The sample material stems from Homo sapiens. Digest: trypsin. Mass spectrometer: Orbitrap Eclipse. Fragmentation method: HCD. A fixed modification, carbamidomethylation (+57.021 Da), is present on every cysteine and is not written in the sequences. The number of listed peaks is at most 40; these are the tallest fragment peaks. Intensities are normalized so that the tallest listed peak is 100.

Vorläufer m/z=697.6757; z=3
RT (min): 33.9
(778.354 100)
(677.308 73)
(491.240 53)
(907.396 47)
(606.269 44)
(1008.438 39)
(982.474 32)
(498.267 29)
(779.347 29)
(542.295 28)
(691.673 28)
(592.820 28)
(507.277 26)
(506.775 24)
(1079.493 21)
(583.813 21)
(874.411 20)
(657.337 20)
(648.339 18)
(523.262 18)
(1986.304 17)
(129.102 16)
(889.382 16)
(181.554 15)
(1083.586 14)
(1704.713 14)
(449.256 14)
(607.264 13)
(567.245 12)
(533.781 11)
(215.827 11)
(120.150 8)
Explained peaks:
491.240: y(4)
606.269: y(5) +D
677.308: y(6) +A
778.354: y(7) +T
907.396: y(8) +E
1008.438: y(9) +T
1079.493: y(10) +A
449.256: b(7)^2
506.775: b(8)^2 +D
1083.586: b(9) +A
542.295: b(9)^2
592.820: b(10)^2 +T
657.337: b(11)^2 +E
889.382: y(8)-H2O
498.267: b(8)-NH3^2
533.781: b(9)-NH3^2
583.813: b(10)-H2O^2
648.339: b(11)-H2O^2
691.673: prec-H2O^3
507.277: b(8)^2 M+1
Candidates, best first:
1. KLQRELEDATETADAMNR (90%)
PTMs: none | Elemental formula: C84H143N27O33S | Calculated mass: 2090.0062 Da | Backbone bonds with an ion: 8 of 17 | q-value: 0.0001 | Precursor neutral mass: 2090.005 Da | Stretches of unproven order: K1-E7, A15-R18